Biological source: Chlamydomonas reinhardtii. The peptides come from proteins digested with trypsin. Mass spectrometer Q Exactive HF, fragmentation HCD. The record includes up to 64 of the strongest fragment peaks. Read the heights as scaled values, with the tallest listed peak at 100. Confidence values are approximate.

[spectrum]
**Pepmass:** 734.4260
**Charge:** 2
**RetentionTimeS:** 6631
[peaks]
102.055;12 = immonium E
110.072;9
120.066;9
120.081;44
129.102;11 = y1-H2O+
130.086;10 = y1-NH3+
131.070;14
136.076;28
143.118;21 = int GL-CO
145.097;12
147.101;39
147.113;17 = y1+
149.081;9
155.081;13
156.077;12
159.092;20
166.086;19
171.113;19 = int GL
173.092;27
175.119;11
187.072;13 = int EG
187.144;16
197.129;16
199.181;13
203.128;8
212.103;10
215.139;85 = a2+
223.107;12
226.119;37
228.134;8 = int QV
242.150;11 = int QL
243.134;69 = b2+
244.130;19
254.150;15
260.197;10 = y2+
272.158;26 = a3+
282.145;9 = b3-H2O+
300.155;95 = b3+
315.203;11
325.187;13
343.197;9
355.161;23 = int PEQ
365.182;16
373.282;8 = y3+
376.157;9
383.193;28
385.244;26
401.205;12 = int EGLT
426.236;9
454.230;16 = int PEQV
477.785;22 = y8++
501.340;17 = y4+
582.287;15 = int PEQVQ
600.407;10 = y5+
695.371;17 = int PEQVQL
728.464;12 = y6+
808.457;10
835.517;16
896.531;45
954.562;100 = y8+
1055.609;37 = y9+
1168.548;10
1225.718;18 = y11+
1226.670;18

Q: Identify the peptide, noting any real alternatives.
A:
#1 LEGLTPEQVQLLK, 99%

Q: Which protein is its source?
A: Uncharacterized protein (CHLRE_03g212305v5, A0A2K3DZW8), residues 226 to 238.